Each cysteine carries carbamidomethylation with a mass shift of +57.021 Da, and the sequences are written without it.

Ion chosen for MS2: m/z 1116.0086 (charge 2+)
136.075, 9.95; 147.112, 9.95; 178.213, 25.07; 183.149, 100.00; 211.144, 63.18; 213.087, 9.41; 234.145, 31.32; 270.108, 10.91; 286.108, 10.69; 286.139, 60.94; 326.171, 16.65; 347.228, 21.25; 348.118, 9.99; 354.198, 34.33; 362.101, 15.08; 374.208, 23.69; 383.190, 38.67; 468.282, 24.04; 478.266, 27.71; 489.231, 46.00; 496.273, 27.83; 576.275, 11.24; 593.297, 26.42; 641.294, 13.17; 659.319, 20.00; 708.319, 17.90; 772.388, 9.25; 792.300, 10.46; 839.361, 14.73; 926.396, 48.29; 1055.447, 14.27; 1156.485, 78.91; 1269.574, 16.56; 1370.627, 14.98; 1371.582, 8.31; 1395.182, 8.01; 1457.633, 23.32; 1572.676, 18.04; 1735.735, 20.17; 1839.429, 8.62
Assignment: LGDPIYDSTITESMDDMLSK
Conf.: 99%
Other contenders: none close
Modifications: none; Mass error: +0.2 ppm; Backbone bonds with an ion: 17 of 19; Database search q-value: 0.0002; Residues whose order the peaks leave open: L1-D3
Annotated peaks: 136.08 = immonium Y, 147.11 = y(1), 183.15 = internal PI-CO, 211.14 = internal PI, 213.09 = internal DP, 234.15 = y(2), 270.11 = internal GDP, 286.14 = b(3), 326.17 = internal DPI, 347.23 = y(3), 362.10 = internal MDD, 374.21 = internal PIY, 383.19 = b(4), 468.28 = a(5), 478.27 = y(4), 489.23 = internal DPIY, 496.27 = b(5), 576.28 = y(5)-NH3, 593.30 = y(5), 708.32 = y(6), 839.36 = y(7), 926.40 = y(8), 1055.45 = y(9), 1156.49 = y(10), 1269.57 = y(11), 1370.63 = y(12), 1457.63 = y(13), 1572.68 = y(14), 1735.74 = y(15)

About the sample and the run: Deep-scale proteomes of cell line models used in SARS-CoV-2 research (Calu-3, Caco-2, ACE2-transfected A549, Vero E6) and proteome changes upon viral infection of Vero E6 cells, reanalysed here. Enzyme used for proteolysis: trypsin. Mass spectrometer: Orbitrap Fusion Lumos.